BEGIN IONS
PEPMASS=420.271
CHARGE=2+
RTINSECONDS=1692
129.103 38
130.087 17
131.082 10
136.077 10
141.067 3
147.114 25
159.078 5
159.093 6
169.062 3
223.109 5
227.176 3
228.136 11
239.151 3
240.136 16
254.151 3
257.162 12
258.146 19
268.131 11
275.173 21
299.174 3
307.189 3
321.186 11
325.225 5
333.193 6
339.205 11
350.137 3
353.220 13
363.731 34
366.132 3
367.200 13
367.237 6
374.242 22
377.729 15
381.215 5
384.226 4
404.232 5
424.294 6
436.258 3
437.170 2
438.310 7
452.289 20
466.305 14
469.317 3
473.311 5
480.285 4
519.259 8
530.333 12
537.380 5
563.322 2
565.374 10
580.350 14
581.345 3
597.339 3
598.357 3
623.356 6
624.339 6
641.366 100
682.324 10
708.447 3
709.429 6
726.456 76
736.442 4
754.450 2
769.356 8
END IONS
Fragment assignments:
726.456	y7
129.103	y1-H2O
363.731	y7++
147.114	y1
374.242	y3
275.173	y2
258.146	y2-NH3
130.087	y1-NH3
240.136	int T(-18.01)GV
466.305	b5
353.220	int LT(-18.01)GV
257.162	y2-H2O
530.333	y5
339.205	int T(-18.01)GVV
565.374	b6
438.310	a5
367.237	b4
709.429	y7-NH3
473.311	y4
537.380	a6
384.226	int GVVQ
307.189	y6++
254.151	int LT(-18.01)G
227.176	b2
708.447	y7-H2O
Leading candidate: ILT(-18.01)GVVQK
How sure: 0.90
Other contenders: nothing close
Molecular formula: C39H70N10O10; Calculated mass: 838.5276 Da; Protein match: Small ribosomal subunit protein uS17 (LOC113499276, A0A7E5W4F0); Order taken from the database: none

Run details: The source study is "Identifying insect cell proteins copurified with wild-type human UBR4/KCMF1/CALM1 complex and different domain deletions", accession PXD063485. Taxonomy: Trichoplusia ni. The sample: strain: High Five cells; material: purified recombinant human UBR4/KCMF1/CALM1 complex with copurified insect proteins; extract: HisTrap affinity and size-exclusion purification. Digested with trypsin. Instrument used: Orbitrap Exploris 480. Fragmentation used: HCD.